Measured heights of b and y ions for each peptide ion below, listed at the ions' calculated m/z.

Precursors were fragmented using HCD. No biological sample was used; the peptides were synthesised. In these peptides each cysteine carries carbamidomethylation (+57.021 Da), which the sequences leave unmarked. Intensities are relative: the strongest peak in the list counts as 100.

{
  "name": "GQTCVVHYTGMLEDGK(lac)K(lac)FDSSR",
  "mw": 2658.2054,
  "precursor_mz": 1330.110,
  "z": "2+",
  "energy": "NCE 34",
  "data": [[175.119, 15, "y1"], [186.087, 12, "b2"], [287.135, 12, "b3"], [349.183, 63, "y3"], [464.210, 12, "y4"], [611.278, 9, "y5"], [811.394, 14, "y6"], [1007.962, 23, "y16++"], [1011.511, 5, "y7"], [1057.497, 7, "y17++"], [1068.532, 100, "y8"], [1103.494, 13, "b10"], [1183.559, 18, "y9"], [1312.602, 14, "y10"], [1425.686, 21, "y11"], [1556.726, 8, "y12"], [1613.748, 35, "y13"], [1648.709, 12, "b15"], [1714.795, 53, "y14"], [1877.859, 39, "y15"]]
}

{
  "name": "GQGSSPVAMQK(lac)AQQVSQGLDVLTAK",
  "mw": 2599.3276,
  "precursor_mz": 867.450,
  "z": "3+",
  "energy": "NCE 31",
  "data": [[147.113, 53, "y1"], [186.087, 17, "b2"], [218.150, 20, "y2"], [243.109, 3, "b3"], [319.198, 28, "y3"], [417.173, 4, "b5"], [432.282, 9, "y4"], [514.226, 6, "b6"], [531.350, 2, "y5"], [613.294, 16, "b7"], [646.377, 16, "y6"], [684.331, 5, "b8"], [785.388, 36, "b15++"], [815.372, 11, "b9"], [816.483, 23, "y8"], [943.430, 6, "b10"], [944.541, 6, "y9"], [1031.573, 47, "y10"], [1092.588, 100, "y20++"], [1130.642, 13, "y11"], [1143.546, 3, "b11"], [1214.583, 13, "b12"], [1258.700, 26, "y12"], [1457.796, 9, "y14"], [1470.701, 7, "b14"]]
}

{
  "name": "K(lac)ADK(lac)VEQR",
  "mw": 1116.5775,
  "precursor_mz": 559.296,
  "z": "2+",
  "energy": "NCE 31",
  "data": [[175.119, 100, "y1"], [272.160, 34, "b2"], [303.178, 14, "y2"], [387.187, 11, "b3"], [432.220, 16, "y3"], [531.289, 11, "y4"], [587.304, 6, "b4"], [686.372, 1, "b5"], [731.405, 11, "y5"], [815.415, 1, "b6"], [846.432, 70, "y6"], [917.469, 33, "y7"]]
}

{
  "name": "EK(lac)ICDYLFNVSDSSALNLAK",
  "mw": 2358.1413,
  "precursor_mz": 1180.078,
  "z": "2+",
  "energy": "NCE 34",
  "data": [[147.113, 39, "y1"], [330.166, 100, "b2"], [443.250, 22, "b3"], [445.277, 28, "y4"], [803.462, 51, "y8"], [1005.521, 60, "y10"], [1104.589, 28, "y11"], [1218.632, 41, "y12"], [1365.701, 51, "y13"]]
}

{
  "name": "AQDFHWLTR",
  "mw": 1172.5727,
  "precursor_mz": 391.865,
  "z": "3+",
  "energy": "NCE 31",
  "data": [[175.119, 45, "y1"], [200.103, 20, "b2"], [276.167, 31, "y2"], [288.169, 2, "y4++"], [300.132, 2, "b5++"], [315.130, 4, "b3"], [356.698, 85, "y5++"], [389.251, 48, "y3"], [430.232, 28, "y6++"], [487.746, 52, "y7++"], [551.775, 4, "y8++"], [575.330, 100, "y4"], [599.257, 2, "b5"], [712.389, 22, "y5"], [859.457, 3, "y6"], [974.484, 2, "y7"]]
}

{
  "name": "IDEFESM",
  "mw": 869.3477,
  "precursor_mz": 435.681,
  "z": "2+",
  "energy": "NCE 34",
  "data": [[150.058, 100, "y1"], [229.118, 38, "b2"], [237.090, 41, "y2"], [358.161, 35, "b3"]]
}

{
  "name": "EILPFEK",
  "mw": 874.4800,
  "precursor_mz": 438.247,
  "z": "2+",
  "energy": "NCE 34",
  "data": [[147.113, 15, "y1"], [243.134, 11, "b2"], [260.642, 18, "y4++"], [276.155, 31, "y2"], [423.224, 34, "y3"], [520.277, 100, "y4"], [633.361, 20, "y5"]]
}

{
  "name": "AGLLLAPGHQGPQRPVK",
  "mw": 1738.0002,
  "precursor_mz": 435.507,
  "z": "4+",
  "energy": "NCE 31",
  "data": [[129.066, 78, "b2"], [147.113, 17, "y1"], [242.150, 100, "b3"], [242.154, 100, "y6+++"], [246.181, 2, "y2"], [250.171, 2, "y4++"], [349.533, 10, "y9+++"], [355.234, 12, "b4"], [362.727, 9, "y6++"], [391.238, 8, "y7++"], [400.891, 96, "y11+++"], [424.570, 10, "y12+++"], [468.318, 3, "b5"], [499.335, 4, "y4"], [523.796, 34, "y9++"], [537.654, 1, "y15+++"], [552.307, 27, "y10++"], [600.833, 58, "y11++"], [636.352, 75, "y12++"], [636.408, 1, "b7"], [692.894, 24, "y13++"], [724.446, 6, "y6"], [909.526, 5, "y8"]]
}

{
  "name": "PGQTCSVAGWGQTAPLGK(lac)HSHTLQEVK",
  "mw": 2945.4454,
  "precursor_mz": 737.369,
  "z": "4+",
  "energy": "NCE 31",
  "data": [[147.113, 9, "y1"], [155.081, 4, "b2"], [188.116, 1, "y3++"], [246.181, 18, "y2"], [283.140, 19, "b3"], [359.211, 1, "y6++"], [360.193, 1, "y9+++"], [375.224, 3, "y3"], [384.188, 8, "b4"], [471.256, 1, "y8++"], [503.282, 7, "y4"], [515.951, 11, "y13+++"], [539.630, 2, "y14+++"], [539.786, 4, "y9++"], [616.366, 4, "y5"], [639.844, 3, "y10++"], [668.354, 8, "y11++"], [697.032, 1, "y18+++"], [717.414, 4, "y6"], [724.896, 6, "y12++"], [773.423, 100, "y13++"], [808.941, 35, "y14++"], [815.397, 1, "b23+++"], [854.473, 2, "y7"], [858.377, 14, "b9"], [859.465, 26, "y15++"], [923.495, 4, "y16++"], [934.952, 2, "b18++"], [941.505, 6, "y8"], [952.005, 21, "y17++"], [1045.045, 2, "y18++"], [1046.997, 1, "b20++"], [1073.556, 5, "y19++"], [1078.564, 11, "y9"], [1101.478, 9, "b11"], [1109.074, 3, "y20++"], [1278.680, 1, "y10"], [1335.702, 5, "y11"], [1545.838, 4, "y13"], [1616.875, 1, "y14"]]
}

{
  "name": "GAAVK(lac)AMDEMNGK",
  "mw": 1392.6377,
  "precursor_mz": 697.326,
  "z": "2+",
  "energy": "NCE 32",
  "data": [[129.066, 27, "b2"], [147.113, 6, "y1"], [200.103, 100, "b3"], [204.134, 14, "y2"], [299.171, 25, "b4"], [318.177, 27, "y3"], [449.218, 19, "y4"], [473.221, 1, "b9++"], [499.287, 14, "b5"], [538.741, 1, "b10++"], [548.244, 24, "y9++"], [570.325, 5, "b6"], [578.260, 22, "y5"], [597.778, 7, "y10++"], [633.297, 2, "y11++"], [693.287, 25, "y6"], [701.365, 2, "b7"], [824.328, 46, "y7"], [895.365, 91, "y8"], [945.435, 2, "b9"], [1076.475, 1, "b10"], [1095.481, 56, "y9"], [1190.518, 1, "b11"], [1194.549, 11, "y10"], [1265.586, 2, "y11"]]
}

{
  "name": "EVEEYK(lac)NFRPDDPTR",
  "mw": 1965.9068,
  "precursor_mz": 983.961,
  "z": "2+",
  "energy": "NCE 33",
  "data": [[175.119, 18, "y1"], [229.118, 3, "b2"], [358.161, 1, "b3"], [373.219, 100, "y3"], [488.246, 13, "y4"], [650.267, 1, "b5"], [700.326, 6, "y6"], [740.863, 3, "y11++"], [805.384, 2, "y12++"], [869.905, 2, "y13++"], [1267.595, 3, "b9"], [1317.655, 1, "y10"], [1479.675, 11, "b11"], [1594.702, 38, "b12"]]
}